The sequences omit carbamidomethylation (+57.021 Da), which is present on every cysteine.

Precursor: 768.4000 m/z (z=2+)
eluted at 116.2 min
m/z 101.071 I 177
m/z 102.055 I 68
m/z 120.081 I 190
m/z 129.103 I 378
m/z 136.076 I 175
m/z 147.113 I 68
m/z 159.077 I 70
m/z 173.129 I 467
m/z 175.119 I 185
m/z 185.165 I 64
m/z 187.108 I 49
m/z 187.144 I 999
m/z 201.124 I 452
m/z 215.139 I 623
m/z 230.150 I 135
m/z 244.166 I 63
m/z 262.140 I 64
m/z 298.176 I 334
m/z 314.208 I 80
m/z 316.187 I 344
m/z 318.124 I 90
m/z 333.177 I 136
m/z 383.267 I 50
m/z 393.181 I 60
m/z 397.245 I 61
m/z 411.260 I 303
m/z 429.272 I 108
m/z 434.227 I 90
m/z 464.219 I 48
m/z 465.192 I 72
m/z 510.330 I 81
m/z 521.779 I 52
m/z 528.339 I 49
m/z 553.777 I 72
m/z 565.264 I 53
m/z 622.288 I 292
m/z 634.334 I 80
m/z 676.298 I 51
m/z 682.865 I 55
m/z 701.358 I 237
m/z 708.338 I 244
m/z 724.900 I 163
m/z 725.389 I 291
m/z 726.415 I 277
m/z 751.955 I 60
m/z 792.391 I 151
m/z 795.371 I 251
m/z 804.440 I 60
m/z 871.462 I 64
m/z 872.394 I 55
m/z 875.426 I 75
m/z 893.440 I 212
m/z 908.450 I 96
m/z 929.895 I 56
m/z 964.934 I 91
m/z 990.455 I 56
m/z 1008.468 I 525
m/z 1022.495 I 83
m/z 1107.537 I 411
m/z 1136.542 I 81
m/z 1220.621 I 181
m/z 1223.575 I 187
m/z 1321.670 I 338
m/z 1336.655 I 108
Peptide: TLTLVDTGIGMTKAD
Assignment confidence: 50%
Other candidates: TLTIVDTGIGMTKAD (50%)
The I/L forms fit the peaks equally well.
What each peak is (first sequence):
187.144	a2
215.139	b2
1008.468	y10
1107.537	y11
316.187	b3
1321.670	y13
298.176	b3-H2O
411.260	b4-H2O
622.288	y6
893.440	y9
1220.621	y12
792.391	y8
333.177	y3
230.150	TK internal
429.272	b4
434.227	y4
510.330	b5-H2O
314.208	TLV internal
875.426	y9-H2O
159.077	TG internal
990.455	y10-H2O
565.264	y5
528.339	b5

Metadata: Biological source: Homo sapiens. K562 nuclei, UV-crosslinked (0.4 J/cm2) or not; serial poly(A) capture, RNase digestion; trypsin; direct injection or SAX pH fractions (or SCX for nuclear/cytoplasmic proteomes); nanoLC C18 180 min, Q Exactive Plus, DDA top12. Conditions of this sample: strain: K562; material: cytoplasmic fraction; extract: total protein; method: nanoLC-MS/MS Q Exactive Plus, data-dependent. Precursors were fragmented using HCD.